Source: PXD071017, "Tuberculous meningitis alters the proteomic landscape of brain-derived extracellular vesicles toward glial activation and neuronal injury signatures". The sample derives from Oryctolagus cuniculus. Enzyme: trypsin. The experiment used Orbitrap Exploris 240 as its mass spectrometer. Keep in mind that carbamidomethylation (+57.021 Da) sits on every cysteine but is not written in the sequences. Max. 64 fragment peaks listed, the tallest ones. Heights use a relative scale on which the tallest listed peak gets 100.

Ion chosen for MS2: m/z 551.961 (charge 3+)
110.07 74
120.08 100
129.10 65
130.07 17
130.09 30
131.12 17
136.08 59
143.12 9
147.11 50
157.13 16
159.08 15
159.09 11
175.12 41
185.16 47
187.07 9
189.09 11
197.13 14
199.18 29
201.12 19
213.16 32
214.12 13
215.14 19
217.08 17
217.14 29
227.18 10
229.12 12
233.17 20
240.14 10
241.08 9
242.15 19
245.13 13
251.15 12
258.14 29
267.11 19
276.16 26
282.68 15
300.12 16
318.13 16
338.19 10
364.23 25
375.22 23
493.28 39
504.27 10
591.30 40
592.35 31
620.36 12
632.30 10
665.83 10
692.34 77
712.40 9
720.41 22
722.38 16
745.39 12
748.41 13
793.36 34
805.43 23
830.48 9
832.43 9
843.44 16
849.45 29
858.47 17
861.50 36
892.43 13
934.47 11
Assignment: LLHEVQELTSEVEK
Probability: 99%
Modifications: none; Protein match: Dynactin subunit 2 (DCTN2, A0A5F9CQD4); Protein positions: 111-124; Precursor neutral mass: 1652.861 Da; Residues the ladder does not order: none
Ion assignments:
110.07 74 imm(H)
120.08 100 ?
129.10 65 y1-H2O
130.07 17 ?
130.09 30 y1-NH3
131.12 17 ?
136.08 59 ?
143.12 9 ?
147.11 50 y1
157.13 16 ?
159.08 15 ?
159.09 11 ?
175.12 41 ?
185.16 47 ?
187.07 9 ?
189.09 11 internal TS
197.13 14 internal LT-H2O
199.18 29 a2
201.12 19 internal EV-CO
213.16 32 ?
214.12 13 ?
215.14 19 internal LT
217.08 17 internal SE
217.14 29 ?
227.18 10 b2
229.12 12 internal EV
233.17 20 ?
240.14 10 ?
241.08 9 ?
242.15 19 ?
245.13 13 ?
251.15 12 internal LH
258.14 29 y2-H2O
267.11 19 internal HE
276.16 26 y2
282.68 15 ?
300.12 16 internal TSE-H2O
318.13 16 internal TSE
338.19 10 ?
364.23 25 b3
375.22 23 y3
493.28 39 b4
504.27 10 y4
591.30 40 y5
592.35 31 b5
620.36 12 ?
632.30 10 ?
665.83 10 ?
692.34 77 y6
712.40 9 ?
720.41 22 b6
722.38 16 ?
745.39 12 ?
748.41 13 ?
793.36 34 ?
805.43 23 y7
830.48 9 ?
832.43 9 b7-NH3
843.44 16 ?
849.45 29 b7
858.47 17 ?
861.50 36 ?
892.43 13 ?
934.47 11 y8